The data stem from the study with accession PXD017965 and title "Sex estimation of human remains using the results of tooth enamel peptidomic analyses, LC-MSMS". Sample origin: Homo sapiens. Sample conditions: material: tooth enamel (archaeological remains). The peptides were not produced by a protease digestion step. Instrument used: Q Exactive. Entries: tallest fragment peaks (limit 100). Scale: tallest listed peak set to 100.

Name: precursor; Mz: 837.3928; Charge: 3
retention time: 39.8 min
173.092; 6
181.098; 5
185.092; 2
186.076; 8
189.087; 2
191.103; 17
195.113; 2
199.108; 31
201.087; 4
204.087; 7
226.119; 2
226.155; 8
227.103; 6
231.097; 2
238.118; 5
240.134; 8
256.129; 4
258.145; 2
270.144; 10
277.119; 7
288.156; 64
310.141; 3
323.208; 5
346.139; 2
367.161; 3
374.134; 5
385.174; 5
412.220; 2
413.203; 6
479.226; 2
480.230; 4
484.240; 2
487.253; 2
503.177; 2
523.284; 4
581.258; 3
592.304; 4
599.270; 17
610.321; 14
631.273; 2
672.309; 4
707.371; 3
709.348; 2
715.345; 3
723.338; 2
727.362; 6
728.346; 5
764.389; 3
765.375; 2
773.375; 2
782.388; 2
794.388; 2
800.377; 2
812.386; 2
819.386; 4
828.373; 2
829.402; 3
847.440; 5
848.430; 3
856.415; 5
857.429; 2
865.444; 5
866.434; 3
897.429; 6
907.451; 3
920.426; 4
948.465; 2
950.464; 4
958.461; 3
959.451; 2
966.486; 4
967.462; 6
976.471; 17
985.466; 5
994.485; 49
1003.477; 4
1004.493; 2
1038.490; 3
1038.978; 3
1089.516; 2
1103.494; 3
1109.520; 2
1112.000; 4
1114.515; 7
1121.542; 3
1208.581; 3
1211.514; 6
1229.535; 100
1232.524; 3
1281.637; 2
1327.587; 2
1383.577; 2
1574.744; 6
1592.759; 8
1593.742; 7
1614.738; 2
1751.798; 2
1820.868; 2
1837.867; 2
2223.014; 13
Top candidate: (pyro)-QDFEKPKEEDPPKAESPGTEPTA
Est. probability: 99%
Monoisotopic mass: 2509.1496 Da | Precursor mass error: +2.8 ppm | From protein: Enamelin (ENAM, Q9NRM1) | Protein positions: 222-244 | Residues whose order the peaks leave open: D2-F3, P6-K7, P11-E15, P17-E20, T22-A23
Interpreted peaks:
y2 191.103
y3 288.156
y7 672.309
y13 1281.637
y19^2+ 1004.493
y22^3+ 800.377
b3 374.134
b4 503.177
b5 631.273
b7 856.415
b8 985.466
b9 1114.515
b10 1229.535
b15 1751.798
b20 2223.014
b20^2+ 1112.000
y2-H2O 173.092
y3-H2O 270.144
b8-H2O 967.462
b10-H2O 1211.514
b17-H2O^2+ 959.451
b19-H2O^2+ 1038.490
b19-NH3^2+ 1038.978
b20-NH3^2+ 1103.494
a3 346.139
PT-H2O internal 181.098
SP internal 185.092
PP internal 195.113
PT internal 199.108
AE internal 201.087
KP internal 226.155
EP internal 227.103
TE internal 231.097
PGT-H2O internal 238.118
EK-H2O internal 240.134
PGT internal 256.129
EK internal 258.145
FE internal 277.119
DPP internal 310.141
PPK internal 323.208
AESP internal 385.174
PKEE internal 484.240
PPKAE internal 523.284
PKEED internal 599.270
PPKAES internal 610.321